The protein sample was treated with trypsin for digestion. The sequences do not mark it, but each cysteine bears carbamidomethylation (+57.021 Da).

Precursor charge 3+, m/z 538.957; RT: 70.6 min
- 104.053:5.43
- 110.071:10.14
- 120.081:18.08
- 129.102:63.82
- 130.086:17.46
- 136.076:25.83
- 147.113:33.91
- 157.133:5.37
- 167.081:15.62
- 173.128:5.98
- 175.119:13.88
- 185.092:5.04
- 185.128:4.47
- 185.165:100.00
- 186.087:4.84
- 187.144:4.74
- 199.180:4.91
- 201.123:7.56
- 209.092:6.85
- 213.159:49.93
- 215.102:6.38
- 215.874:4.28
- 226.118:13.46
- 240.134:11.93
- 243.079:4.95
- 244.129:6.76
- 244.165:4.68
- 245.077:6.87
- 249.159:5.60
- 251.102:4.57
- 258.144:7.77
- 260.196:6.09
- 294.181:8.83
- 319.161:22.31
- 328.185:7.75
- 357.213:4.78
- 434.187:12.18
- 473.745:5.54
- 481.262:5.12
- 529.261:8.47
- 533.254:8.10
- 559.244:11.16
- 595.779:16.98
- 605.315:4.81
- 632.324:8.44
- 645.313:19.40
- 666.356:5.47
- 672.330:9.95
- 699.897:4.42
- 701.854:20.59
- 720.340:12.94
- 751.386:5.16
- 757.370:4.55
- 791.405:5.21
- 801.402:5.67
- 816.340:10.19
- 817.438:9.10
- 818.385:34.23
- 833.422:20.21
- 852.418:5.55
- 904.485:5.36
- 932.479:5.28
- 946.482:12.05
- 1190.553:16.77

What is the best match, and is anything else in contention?
1. IVIVDEKGEVVDGDK: confident

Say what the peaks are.
129.10 is y1-H2O+, 130.09 is y1-NH3+, 147.11 is y1+, 185.17 is a2+, 213.16 is b2+, 215.10 is int(VD), 240.13 is int(EK-H2O), 244.13 is y2-H2O+, 245.08 is int(DE), 258.14 is int(EK), 319.16 is y3+, 328.19 is int(IVD), 434.19 is y4+, 473.75 is y9++, 529.26 is y10-H2O++, 533.25 is y5+, 595.78 is y11++, 632.32 is y6+, 645.31 is y12++, 701.85 is y13++, 751.39 is y14++, 818.39 is y8+, 946.48 is y9+, 1190.55 is y11+

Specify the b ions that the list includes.
b2.